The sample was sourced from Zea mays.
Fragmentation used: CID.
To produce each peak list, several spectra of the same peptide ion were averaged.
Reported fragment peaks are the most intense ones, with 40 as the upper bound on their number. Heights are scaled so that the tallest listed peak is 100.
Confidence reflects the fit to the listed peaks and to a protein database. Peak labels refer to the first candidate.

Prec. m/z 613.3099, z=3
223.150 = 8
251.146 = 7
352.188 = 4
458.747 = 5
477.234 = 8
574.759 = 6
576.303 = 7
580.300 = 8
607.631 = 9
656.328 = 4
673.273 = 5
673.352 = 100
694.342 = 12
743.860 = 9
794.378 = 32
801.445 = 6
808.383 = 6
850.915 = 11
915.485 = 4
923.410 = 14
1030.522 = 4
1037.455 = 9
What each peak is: y4 = 477.234; y5 = 576.303; y6 = 673.352; y7 = 801.445; y8 = 915.485; y9 = 1030.522; y13(2+) = 743.860; y14(2+) = 794.378; y15(2+) = 850.915; b2 = 251.146; b3 = 352.188; b5 = 580.300; b6 = 694.342; b7 = 808.383; b8 = 923.410; b9 = 1037.455; y6-NH3 = 656.328; b10-NH3(2+) = 574.759; a2 = 223.150; p-NH3(3+) = 607.631
First choice: HITLDNNDNKPVTNSR
Match probability: 0.99
PTMs: none
Share of listed intensity explained: 96%
Bonds covered: 11 of 15
Residues whose order the peaks leave open: L4-D5, T13-R16